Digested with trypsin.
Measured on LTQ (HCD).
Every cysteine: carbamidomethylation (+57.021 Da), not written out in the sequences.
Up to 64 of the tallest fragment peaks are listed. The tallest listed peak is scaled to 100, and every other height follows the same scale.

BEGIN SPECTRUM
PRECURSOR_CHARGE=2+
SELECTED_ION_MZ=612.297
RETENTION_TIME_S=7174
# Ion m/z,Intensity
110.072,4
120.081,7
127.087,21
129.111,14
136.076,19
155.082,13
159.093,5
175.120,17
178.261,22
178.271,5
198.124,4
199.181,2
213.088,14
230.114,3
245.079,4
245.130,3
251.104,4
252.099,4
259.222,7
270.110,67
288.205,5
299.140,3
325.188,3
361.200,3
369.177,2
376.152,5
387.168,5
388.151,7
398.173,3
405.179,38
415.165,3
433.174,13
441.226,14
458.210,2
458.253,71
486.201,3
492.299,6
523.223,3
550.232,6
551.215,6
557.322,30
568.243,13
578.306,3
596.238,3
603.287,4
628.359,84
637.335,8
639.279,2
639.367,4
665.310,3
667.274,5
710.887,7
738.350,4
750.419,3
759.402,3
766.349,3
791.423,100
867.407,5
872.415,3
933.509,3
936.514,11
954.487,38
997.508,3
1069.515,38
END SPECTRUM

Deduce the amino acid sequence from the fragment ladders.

The precursor has m/z 612.297 and charge 2+, which gives a neutral mass of 1222.579 Da.

Take water plus a proton (19.018) as the start and read the y series from the C-terminus:
y1 175.120: +156.102 = R
y2 361.200: +186.080 = W
y3 458.253: +97.053 = P
y4 557.322: +99.069 = V
y5 628.359: +71.037 = A
y6 791.423: +163.064 = Y
y7 954.487: +163.064 = Y
y8 1069.515: +115.028 = D
From the final y ion to the full peptide (MH+): 154.07 = a mass that would fit G + P

b ions in order from the N-terminus, measured from a proton (1.007):
b2 155.082: +154.075 = a mass that would fit G + P
b3 270.110: +115.028 = D
b4 433.174: +163.064 = Y
b5 596.238: +163.064 = Y
b6 667.274: +71.036 = A
b7 766.349: +99.075 = V
Going from the last b ion to the whole peptide (MH+ minus water): 439.23 = an open gap

Putting the steps together: <gap 154.075>DYYAVPWR. This is not a full sequence.

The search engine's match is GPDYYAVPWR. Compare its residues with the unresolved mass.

GP accounts for the 154.075 gap (calc. 154.074).
Whole peptide: calculated 1222.577 Da, measured 1222.579.

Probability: 99%
Annotation:
  791.42 y6
  628.36 y5
  458.25 y3
  270.11 b3
  954.49 y7
  405.18 a4
  1069.52 y8
  557.32 y4
  127.09 a2
  136.08 imm(Y)
  175.12 y1
  213.09 int(PD)
  441.23 y3-NH3
  155.08 b2
  568.24 a5
  433.17 b4
  376.15 int(PDY)
  159.09 imm(W)
  667.27 b6
  603.29 parent-H2O^2
  738.35 a7
  252.10 b3-H2O
  398.17 int(YYA)
  415.17 b4-H2O
  596.24 b5
  766.35 b7
  361.20 y2
  639.28 a6